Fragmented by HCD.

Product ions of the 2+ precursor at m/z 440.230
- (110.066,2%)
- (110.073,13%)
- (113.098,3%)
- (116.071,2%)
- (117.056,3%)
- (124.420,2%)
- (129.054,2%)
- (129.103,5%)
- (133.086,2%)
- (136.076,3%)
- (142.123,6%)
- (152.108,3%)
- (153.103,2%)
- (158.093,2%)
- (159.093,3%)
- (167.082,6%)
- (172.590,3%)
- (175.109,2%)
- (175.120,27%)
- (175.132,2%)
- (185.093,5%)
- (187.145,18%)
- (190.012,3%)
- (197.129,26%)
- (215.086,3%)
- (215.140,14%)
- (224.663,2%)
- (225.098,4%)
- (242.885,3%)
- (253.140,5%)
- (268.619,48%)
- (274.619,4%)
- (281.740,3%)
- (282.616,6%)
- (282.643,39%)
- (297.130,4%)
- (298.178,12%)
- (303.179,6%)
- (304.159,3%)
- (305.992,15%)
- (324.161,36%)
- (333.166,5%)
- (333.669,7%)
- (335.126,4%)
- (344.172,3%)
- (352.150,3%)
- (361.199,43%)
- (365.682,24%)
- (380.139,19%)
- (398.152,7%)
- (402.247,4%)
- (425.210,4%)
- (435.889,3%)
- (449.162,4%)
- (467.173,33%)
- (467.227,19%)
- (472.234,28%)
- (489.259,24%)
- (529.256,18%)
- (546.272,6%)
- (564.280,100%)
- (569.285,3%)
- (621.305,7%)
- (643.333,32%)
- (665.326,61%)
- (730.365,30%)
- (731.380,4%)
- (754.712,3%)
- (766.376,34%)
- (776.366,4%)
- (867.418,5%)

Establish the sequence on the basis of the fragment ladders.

Charge 2+ and m/z 440.230 put the neutral mass of the precursor at 878.445 Da.

y ladder (C-terminus first), start = water + proton (19.018):
y1 175.120: +156.102 = R
y2 304.159: +129.039 = E
y3 467.227: +163.068 = Y
y4 564.280: +97.053 = P
y5 665.326: +101.046 = T
y6 766.376: +101.050 = T
Beyond the last y ion, up to the whole peptide (MH+): 113.08 = L/I

It matches LTTPYER, which is 878.450 Da by calculation. The masses do not tell L from I, so that choice is not read from the ladders.

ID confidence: strong, 90%
Assignments:
| m/z | ion |
|---|---|
| 136.076 | immonium Y |
| 158.093 | y1-NH3+ |
| 175.120 | y1+ |
| 187.145 | a2+ |
| 197.129 | b2-H2O+ |
| 215.140 | b2+ |
| 282.643 | y4++ |
| 298.178 | b3-H2O+ |
| 304.159 | y2+ |
| 324.161 | y5-H2O++ |
| 333.166 | y5++ |
| 467.227 | y3+ |
| 546.272 | y4-H2O+ |
| 564.280 | y4+ |
| 665.326 | y5+ |
| 766.376 | y6+ |